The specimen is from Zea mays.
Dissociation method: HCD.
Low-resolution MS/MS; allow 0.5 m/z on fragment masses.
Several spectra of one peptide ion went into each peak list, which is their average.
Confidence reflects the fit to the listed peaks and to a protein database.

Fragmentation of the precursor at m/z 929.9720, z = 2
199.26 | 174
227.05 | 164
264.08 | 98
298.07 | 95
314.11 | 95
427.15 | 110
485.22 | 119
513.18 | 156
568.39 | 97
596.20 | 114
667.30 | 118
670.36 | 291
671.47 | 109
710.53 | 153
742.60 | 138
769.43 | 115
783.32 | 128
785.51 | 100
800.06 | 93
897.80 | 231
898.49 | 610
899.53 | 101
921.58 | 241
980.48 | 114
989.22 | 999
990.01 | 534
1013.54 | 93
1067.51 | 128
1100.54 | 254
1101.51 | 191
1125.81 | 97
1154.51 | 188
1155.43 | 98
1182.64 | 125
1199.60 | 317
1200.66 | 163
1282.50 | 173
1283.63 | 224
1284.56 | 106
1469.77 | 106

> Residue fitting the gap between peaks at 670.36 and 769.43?
The spacing comes out at 99.07. That corresponds to valine (V), residue mass 99.07.

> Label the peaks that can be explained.
y6 at 670.36, y7 at 769.43, y8 at 898.49, y9 at 1013.54, y10 at 1100.54, y11 at 1199.60, y13^2 at 742.60, y14^2 at 800.06, b4 at 513.18, y11-NH3 at 1182.64, a4 at 485.22, y6 iso1 at 671.47, y8 iso1 at 899.53, y10 iso1 at 1101.51, y11 iso1 at 1200.66

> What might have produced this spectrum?
#1 FLDHM(+15.99)VSDEVPLVVSR | near certain

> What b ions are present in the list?
b4.

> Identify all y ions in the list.
y6, y7, y8, y9, y10, y11, y13 and y14.

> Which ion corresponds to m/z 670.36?
The ion at m/z 670.36 is y6, corresponding to the last 6 residues (PLVVSR), charge 1+.